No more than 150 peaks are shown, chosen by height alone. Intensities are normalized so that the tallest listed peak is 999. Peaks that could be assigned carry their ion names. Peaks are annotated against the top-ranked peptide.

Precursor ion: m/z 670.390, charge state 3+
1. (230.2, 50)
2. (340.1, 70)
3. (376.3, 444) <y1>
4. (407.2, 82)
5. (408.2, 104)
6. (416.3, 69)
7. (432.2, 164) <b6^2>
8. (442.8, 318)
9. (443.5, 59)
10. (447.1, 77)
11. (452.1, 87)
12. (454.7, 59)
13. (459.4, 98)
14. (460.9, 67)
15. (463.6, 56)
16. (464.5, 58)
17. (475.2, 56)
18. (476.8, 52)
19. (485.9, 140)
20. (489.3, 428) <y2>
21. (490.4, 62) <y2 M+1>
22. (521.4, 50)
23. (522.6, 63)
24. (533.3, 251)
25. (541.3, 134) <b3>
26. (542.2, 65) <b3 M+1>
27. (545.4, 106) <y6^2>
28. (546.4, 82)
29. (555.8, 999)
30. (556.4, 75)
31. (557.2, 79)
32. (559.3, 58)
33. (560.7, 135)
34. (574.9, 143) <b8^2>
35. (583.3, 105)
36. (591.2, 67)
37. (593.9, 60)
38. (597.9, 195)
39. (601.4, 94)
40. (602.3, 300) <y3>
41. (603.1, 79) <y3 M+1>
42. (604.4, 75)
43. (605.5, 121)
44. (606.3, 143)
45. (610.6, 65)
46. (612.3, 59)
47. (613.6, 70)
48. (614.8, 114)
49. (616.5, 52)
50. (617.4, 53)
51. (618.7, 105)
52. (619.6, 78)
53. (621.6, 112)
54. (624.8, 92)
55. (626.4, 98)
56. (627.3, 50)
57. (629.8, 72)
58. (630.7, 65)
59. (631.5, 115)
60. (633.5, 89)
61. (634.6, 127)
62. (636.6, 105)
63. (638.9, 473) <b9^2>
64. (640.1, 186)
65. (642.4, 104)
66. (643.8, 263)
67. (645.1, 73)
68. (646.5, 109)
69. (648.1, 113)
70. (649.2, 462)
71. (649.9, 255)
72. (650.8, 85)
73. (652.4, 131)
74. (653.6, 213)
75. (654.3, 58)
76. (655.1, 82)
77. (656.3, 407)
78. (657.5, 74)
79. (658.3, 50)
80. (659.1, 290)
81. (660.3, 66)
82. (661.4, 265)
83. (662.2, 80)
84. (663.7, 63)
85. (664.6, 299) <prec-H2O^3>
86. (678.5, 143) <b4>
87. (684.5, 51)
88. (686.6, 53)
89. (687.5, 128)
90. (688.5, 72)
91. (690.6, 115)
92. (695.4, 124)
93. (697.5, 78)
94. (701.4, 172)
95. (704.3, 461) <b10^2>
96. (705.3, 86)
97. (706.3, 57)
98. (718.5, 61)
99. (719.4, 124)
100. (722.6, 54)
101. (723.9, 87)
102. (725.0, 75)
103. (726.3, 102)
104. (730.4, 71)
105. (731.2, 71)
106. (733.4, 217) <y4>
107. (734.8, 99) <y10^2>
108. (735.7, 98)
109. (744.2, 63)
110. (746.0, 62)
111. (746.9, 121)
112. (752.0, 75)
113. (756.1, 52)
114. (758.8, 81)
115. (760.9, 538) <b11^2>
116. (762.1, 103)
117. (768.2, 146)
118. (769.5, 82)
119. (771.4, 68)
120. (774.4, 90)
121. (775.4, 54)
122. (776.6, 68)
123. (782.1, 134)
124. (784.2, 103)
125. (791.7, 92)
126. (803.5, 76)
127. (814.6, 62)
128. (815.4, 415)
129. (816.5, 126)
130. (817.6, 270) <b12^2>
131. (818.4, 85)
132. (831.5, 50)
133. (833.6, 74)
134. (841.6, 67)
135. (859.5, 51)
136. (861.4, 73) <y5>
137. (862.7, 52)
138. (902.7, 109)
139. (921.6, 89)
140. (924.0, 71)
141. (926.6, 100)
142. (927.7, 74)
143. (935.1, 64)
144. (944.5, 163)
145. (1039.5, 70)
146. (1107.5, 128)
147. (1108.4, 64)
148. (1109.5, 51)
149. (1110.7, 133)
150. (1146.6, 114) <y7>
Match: [TMT6plex]-IVVHGQGC[Nethylmaleimide]QMLLK[TMT6plex], 99%
Mods: a TMT 6/10/11-plex tag on the N-terminus, N-ethylmaleimide on C8 and a TMT 6/10/11-plex tag on K13
Formula: C84[13C]8H155N21[15N]2O22S2
Calculated monoisotopic mass: 2008.1368 Da
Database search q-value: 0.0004
Protein: Deoxyribonuclease-1-like 1 (Dnase1l1, Q9D7J6)
Residues: 245-257
Species: Mus musculus
Observed mass: 2008.148 Da

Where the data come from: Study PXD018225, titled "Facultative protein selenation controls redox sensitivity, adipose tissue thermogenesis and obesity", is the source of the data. Sampled organism(s): Mus musculus. Enzyme: trypsin. Data were collected with CID fragmentation on LTQ Orbitrap Velos. Fragment m/z values are accurate only to about 0.5.